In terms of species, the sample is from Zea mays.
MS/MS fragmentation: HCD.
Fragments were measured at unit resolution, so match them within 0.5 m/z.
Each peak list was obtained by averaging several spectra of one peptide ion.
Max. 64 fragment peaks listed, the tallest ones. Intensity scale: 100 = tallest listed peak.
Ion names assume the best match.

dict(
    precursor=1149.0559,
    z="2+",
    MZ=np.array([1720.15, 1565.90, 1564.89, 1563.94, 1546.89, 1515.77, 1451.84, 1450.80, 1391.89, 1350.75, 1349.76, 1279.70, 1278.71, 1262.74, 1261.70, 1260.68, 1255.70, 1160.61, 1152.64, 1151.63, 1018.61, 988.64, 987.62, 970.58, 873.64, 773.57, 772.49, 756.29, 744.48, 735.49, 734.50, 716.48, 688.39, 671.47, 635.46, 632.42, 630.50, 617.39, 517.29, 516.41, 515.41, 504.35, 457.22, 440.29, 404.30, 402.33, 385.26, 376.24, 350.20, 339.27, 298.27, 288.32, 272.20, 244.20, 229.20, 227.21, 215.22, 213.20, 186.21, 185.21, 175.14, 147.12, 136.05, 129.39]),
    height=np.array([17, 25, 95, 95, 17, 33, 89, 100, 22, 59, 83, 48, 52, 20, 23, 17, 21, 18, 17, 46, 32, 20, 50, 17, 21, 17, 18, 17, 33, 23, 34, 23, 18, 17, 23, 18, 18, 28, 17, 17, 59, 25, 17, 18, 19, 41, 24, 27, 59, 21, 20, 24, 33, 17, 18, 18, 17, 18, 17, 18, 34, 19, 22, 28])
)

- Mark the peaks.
  y2 +LR = 288.32, y3 +N = 402.33, y4 +L = 515.41, y5 +D = 630.50, y6 +N = 744.48, y7 +E = 873.64, y8 +N = 987.62, y10 +QY = 1278.71, y11 +A = 1349.76, y12 +T = 1450.80, y13 +L = 1563.94, y15 +GV = 1720.15, b3 +SDF = 350.20, b6 +LDG = 635.46, b7 +V = 734.50, y3-NH3 = 385.26, y8-NH3 = 970.58, y10-H2O = 1260.68, y10-NH3 = 1261.70, y13-NH3 = 1546.89, b2-H2O = 185.21, b6-H2O = 617.39, b7-H2O = 716.48, a2 or y1 = 175.14, immonium Y = 136.05, y4 isotope = 516.41, y8 isotope = 988.64, y10-NH3 isotope = 1262.74, y10 isotope = 1279.70, y11 isotope = 1350.75, y12 isotope = 1451.84, y13 isotope = 1564.89

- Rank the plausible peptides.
  SDFLDGVLTAQYNENDLNLR
Match confidence: 99%
Next best: none in contention